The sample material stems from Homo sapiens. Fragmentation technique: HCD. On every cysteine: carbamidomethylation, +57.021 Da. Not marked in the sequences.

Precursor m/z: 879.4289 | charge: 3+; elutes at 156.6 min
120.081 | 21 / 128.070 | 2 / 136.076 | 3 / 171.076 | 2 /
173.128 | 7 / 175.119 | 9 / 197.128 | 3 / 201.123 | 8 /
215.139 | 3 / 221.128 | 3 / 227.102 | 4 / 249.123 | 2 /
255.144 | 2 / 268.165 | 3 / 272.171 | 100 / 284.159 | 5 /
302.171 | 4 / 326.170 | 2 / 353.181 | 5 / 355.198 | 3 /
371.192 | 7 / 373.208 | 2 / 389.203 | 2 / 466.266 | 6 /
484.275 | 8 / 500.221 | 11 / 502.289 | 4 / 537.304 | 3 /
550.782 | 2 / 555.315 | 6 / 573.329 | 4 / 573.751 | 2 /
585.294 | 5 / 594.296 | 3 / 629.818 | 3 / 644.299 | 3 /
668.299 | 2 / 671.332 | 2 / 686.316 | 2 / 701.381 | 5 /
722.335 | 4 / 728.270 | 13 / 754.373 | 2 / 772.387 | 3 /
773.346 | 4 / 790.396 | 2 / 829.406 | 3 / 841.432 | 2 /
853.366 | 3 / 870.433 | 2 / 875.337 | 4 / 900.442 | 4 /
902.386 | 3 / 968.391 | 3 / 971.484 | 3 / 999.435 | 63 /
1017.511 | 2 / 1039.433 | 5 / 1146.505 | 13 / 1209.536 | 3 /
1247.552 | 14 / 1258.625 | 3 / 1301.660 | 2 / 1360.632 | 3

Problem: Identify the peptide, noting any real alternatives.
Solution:
* SLTSLAQGTGTTSAITFPEEQEDPR, probability 99%

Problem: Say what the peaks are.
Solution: 120.081 immonium F, 173.128 a2, 175.119 y1, 197.128 internal-LT-H2O, 201.123 b2, 215.139 internal-LT, 221.128 internal-TF-CO, 227.102 internal-PE, 249.123 internal-TF, 255.144 y2-NH3, 272.171 y2, 284.159 b3-H2O, 302.171 b3, 371.192 b4-H2O, 373.208 internal-TSLA, 389.203 b4, 484.275 b5-H2O, 500.221 y8(2+), 502.289 b5, 555.315 b6-H2O, 573.329 b6, 573.751 y9(2+), 644.299 y5, 701.381 b7, 728.270 internal-PEEQED, 773.346 y6, 841.432 b9-H2O, 902.386 y7, 999.435 y8, 1017.511 b11, 1146.505 y9, 1247.552 y10, 1258.625 b14-H2O, 1360.632 y11

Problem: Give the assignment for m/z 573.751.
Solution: m/z 573.751 = y9(2+); the last 9 residues (FPEEQEDPR), charge 2+.

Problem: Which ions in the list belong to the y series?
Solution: y1, y2, y5, y6, y7, y8, y9, y10 and y11.

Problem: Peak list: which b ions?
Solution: b2, b3, b4, b5, b6, b7 and b11.